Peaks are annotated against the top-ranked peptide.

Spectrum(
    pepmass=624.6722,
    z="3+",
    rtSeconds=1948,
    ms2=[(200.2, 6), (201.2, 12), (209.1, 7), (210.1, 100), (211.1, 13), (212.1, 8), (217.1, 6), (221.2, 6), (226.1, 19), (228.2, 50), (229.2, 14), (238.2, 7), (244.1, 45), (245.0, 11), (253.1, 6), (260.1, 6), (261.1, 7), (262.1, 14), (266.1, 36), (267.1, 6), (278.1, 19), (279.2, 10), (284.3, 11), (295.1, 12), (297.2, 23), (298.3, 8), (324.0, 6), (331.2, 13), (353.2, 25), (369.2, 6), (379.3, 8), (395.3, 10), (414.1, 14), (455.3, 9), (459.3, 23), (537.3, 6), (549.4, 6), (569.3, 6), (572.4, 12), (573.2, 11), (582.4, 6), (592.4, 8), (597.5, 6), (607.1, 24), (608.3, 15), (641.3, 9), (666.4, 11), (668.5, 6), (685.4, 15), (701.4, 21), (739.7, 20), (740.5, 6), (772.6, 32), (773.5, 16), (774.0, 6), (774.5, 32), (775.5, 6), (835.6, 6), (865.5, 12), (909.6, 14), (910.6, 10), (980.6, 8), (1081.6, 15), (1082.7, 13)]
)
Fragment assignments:
  244.1 y2
  331.2 y3
  459.3 y5
  572.4 y6
  685.4 y7
  772.6 y8
  909.6 y9
  455.3 y9²⁺
  980.6 y10
  1081.6 y11
  641.3 y13²⁺
  739.7 y15²⁺
  228.2 b2
  395.3 b3
  226.1 y2-H2O
  668.5 y7-NH3
  774.0 y16-H3PO4²⁺
  210.1 b2-H2O
  297.2 b3-H3PO4
  865.5 b9-H3PO4
  200.2 a2
  773.5 y8 13C
  910.6 y9 13C
  1082.7 y11 13C
Likeliest peptide: VKS[Phospho]PVSLTAHSLIGASPK
Match probability: 0.98
Modified residues: phosphorylation on S3
Elemental formula: C80H139N22O27P
Monoisotopic mass: 1870.9918 Da
Precursor mass error: +1.6 ppm
Bond coverage: 12 of 17
From protein: Retinoblastoma-like protein 1 (RBL1, P28749)
Protein's organism: Homo sapiens
Neutral mass: 1870.995 Da
Order taken from the database: V1-K2, P4-V5, S6-L7, G14-A15, P17-K18

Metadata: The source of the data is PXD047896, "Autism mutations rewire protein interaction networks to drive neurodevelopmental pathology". This sample is of Homo sapiens origin. The study maps protein-protein interactions of 100 high-confidence autism risk genes and of patient-derived missense variants by affinity purification-mass spectrometry in HEK293T cells, with follow-up in Xenopus and human forebrain organoids. Protein abundance was also measured after knockdown in neural progenitor cells. Sample details: method: Orbitrap Fusion Lumos, label-free. Proteolytic enzyme: trypsin. Peptides were fragmented with HCD. Fragments were measured at unit resolution, so match them within 0.5 m/z.